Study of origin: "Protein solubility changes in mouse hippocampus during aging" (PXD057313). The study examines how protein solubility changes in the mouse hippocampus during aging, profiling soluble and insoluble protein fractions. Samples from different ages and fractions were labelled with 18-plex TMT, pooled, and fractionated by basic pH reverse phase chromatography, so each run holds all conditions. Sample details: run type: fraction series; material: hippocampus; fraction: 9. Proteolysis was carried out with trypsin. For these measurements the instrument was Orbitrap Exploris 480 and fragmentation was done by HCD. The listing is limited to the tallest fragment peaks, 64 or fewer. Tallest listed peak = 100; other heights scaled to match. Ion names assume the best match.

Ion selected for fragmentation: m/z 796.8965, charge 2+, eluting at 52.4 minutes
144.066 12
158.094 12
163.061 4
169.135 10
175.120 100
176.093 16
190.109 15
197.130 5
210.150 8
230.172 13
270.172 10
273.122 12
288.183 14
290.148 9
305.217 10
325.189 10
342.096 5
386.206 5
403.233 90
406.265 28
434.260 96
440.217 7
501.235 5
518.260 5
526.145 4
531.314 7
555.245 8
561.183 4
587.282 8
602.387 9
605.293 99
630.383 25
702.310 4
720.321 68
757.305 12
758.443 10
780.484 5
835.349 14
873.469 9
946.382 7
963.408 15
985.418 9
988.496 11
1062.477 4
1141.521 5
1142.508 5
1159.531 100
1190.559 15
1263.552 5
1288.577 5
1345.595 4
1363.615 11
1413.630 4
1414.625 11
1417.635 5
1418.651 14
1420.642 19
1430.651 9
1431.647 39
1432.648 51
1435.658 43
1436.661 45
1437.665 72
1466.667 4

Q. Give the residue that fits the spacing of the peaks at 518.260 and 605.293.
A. Gap 87.033: serine (S), residue mass 87.032.

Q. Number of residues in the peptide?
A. A total of 11 residues.

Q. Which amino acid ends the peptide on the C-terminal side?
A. Residue: arginine (R).

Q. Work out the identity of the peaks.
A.
175.120	y1
290.148	y2
403.233	y3
518.260	y4
605.293	y5
720.321	y6
835.349	y7
963.408	y8
1062.477	y9
1159.531	y10
434.260	b1
531.314	b2
630.383	b3
758.443	b4
873.469	b5
988.496	b6
1190.559	b8
158.094	y1-NH3
273.122	y2-NH3
386.206	y3-NH3
501.235	y4-NH3
587.282	y5-H2O
702.310	y6-H2O
946.382	y8-NH3
1141.521	y10-H2O
1142.508	y10-NH3
406.265	a1
602.387	a3
169.135	int. PV-CO
197.130	int. PV
325.189	int. PVQ
440.217	int. PVQD
555.245	int. PVQDD
305.217	cleaved tag

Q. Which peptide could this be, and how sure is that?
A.
1. (tmtpro)-EPVQDDSDLDR (99%)

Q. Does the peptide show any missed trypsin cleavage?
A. No, none.

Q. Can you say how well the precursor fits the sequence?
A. A theoretical m/z of 796.8898 puts the error at +8.4 ppm.

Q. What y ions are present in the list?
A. y1, y2, y3, y4, y5, y6, y7, y8, y9 and y10.

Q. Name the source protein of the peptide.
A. Cytoplasmic dynein 1 intermediate chain 1 (Dync1i1, O88485), residues 44 to 54.